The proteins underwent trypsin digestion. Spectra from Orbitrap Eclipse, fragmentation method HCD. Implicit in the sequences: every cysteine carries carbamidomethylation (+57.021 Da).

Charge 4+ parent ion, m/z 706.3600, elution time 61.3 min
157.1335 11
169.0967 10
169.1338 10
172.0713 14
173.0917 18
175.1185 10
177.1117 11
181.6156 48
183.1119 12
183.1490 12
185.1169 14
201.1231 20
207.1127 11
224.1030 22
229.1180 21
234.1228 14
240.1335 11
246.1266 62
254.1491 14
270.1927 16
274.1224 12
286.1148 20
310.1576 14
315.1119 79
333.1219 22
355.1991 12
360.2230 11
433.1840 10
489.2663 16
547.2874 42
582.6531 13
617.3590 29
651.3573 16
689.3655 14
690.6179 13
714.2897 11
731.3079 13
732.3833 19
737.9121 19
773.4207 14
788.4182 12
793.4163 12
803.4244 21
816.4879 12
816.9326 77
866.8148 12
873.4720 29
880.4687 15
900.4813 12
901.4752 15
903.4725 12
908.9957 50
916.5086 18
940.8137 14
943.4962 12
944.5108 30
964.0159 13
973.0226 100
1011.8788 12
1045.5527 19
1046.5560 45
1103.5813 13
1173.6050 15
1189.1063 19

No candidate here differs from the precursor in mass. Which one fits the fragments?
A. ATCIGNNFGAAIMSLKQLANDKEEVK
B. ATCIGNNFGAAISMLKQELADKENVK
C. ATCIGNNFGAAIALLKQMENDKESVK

ATCIGNNFGAAISMLKQELADKENVK, option B. Matched b and y ions: 15 for A, 22 for B and 12 for C.

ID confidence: 99%
Assignments:
- 172.0713: internal-GN
- 173.0917: b2
- 183.1119: internal-IS-18
- 201.1231: internal-IS
- 246.1266: internal-CI-28
- 274.1224: internal-CI
- 286.1148: internal-GNN
- 315.1119: b3-18
- 333.1219: b3
- 360.2230: y3
- 433.1840: internal-GNNF
- 489.2663: y4
- 582.6531: y15^3+
- 617.3590: y5
- 651.3573: y11^2+
- 714.2897: b7-17
- 731.3079: b7
- 732.3833: y6
- 773.4207: y13^2+
- 803.4244: y7
- 816.9326: y14^2+
- 873.4720: y15^2+
- 900.4813: y16-17^2+
- 908.9957: y16^2+
- 916.5086: y8
- 944.5108: y17^2+
- 964.0159: y18-18^2+
- 973.0226: y18^2+
- 1045.5527: y9
- 1046.5560: y19^2+
- 1103.5813: y20^2+
- 1173.6050: y10
- 1189.1063: y22^2+